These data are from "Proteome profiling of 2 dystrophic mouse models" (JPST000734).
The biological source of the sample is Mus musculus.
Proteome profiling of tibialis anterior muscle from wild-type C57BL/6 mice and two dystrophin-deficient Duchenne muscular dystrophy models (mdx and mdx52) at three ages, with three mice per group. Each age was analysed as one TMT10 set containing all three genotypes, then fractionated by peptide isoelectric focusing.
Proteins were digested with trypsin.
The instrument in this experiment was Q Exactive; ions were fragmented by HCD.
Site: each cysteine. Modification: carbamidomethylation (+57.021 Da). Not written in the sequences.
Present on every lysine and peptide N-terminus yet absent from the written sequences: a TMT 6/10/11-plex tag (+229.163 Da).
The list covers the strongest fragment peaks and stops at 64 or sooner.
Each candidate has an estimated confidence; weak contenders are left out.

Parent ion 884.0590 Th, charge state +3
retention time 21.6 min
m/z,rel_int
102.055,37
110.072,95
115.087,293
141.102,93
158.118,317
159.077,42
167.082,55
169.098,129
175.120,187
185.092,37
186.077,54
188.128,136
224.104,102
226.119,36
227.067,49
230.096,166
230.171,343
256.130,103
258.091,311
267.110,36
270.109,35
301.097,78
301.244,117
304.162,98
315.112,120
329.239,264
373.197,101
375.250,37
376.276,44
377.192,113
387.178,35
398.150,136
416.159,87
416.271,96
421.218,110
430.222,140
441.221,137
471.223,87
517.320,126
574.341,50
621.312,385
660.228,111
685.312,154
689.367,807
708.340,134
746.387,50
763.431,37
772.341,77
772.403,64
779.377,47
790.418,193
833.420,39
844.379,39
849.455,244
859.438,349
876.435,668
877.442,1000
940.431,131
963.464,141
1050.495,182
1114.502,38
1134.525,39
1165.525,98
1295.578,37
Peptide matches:
* VSTGDTSPCGTEDSSPASPM(ox)HER (confidence 99%)
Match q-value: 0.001 | Observed mass: 2649.155 Da | Order not shown by the fragments: P8-C9, G10-D13, P16-A17, P19-M20
Annotation:
102.055  imm. E
110.072  imm. H
141.102  internal PA-CO
159.077  internal TG
167.082  internal SP-H2O
169.098  internal PA
175.120  y1
185.092  internal SP
230.096  internal PC-CO
230.171  whole tag
256.130  internal SPA
258.091  internal PC
267.110  internal HE
301.244  a1
304.162  y2
315.112  internal PCG
329.239  b1
416.159  internal PCGT
416.271  b2
441.221  y3
517.320  b3
574.341  b4
621.312  y5-CH4SO
660.228  internal PCGTED
685.312  y5
689.367  b5
708.340  y6-CH4SO
772.341  y6
772.403  b6-H2O
779.377  y7-CH4SO
790.418  b6
849.455  a7
859.438  b7-H2O
876.435  y8-CH4SO
877.442  b7
940.431  y8
963.464  y9-CH4SO
1050.495  y10-CH4SO
1114.502  y10
1134.525  b9
1165.525  y11-CH4SO